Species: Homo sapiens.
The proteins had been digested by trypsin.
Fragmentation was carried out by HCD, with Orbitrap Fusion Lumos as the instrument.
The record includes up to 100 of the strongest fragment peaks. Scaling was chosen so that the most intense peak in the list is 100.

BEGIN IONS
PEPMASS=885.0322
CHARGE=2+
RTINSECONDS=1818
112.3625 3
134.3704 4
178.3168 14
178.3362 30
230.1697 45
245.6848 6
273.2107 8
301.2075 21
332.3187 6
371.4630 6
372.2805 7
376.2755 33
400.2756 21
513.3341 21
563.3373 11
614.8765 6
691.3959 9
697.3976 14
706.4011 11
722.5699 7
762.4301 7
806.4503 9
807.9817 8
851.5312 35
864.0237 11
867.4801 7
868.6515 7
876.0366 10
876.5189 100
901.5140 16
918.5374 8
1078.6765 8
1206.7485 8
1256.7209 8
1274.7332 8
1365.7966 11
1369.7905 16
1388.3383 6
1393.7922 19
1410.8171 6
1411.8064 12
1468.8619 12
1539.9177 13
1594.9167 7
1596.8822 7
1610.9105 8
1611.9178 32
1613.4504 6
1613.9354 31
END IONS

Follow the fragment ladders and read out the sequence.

The neutral mass of the precursor (m/z 885.0322, 2+) is 1768.050 Da.

Stepping through the y ions from the C-terminus, beginning from water plus a proton (19.018):
y1 376.2755: +357.2577 = K(+229.16)
y2 513.3341: +137.0586 = H
y? 851.5312: +338.1971 = an unresolved gap
y? 1078.6765: +227.1453 = a gap that fits A + R, or L/I + N, or Q + V (order open)
y? 1369.7905: +291.1140 = a gap that fits Q + Y (order open)
y? 1468.8619: +99.0714 = V
From: last y ion; to: whole peptide (MH+); difference: 300.20 = A with the terminal +229.16

Reading the b ions from the N-terminus, with a proton (1.007) as the start:
b1 301.2075: +300.2002 = A with the terminal +229.16
b2 400.2756: +99.0681 = V
b3 563.3373: +163.0617 = Y
b4 691.3959: +128.0586 = Q
b5 762.4301: +71.0342 = A
b6 918.5374: +156.1073 = R
b? 1256.7209: +338.1835 = an unresolved gap
b? 1393.7922: +137.0713 = H
Last b ion to whole peptide (MH+, less water): 357.25 = K(+229.16)

That gives [TMT6plex]-AVYQAR<338.1835>HK[TMT6plex]; these steps do not settle the rest.

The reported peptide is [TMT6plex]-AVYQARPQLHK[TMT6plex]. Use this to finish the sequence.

- PQL: calculated 338.195, observed 338.1835
Calculated mass 1768.051 Da; observed 1768.050 Da.

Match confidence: very strong, 99%
Fragment annotation:
376.2755,y1
513.3341,y2
851.5312,y5
1078.6765,y7
1369.7905,y9
1468.8619,y10
301.2075,b1
400.2756,b2
563.3373,b3
691.3959,b4
762.4301,b5
918.5374,b6
1256.7209,b9
1393.7922,b10
697.3976,b10^2
901.5140,b6-NH3
273.2107,a1
372.2805,a2
1365.7966,a10
876.0366,prec-H2O^2
876.5189,prec-NH3^2
230.1697,whole tag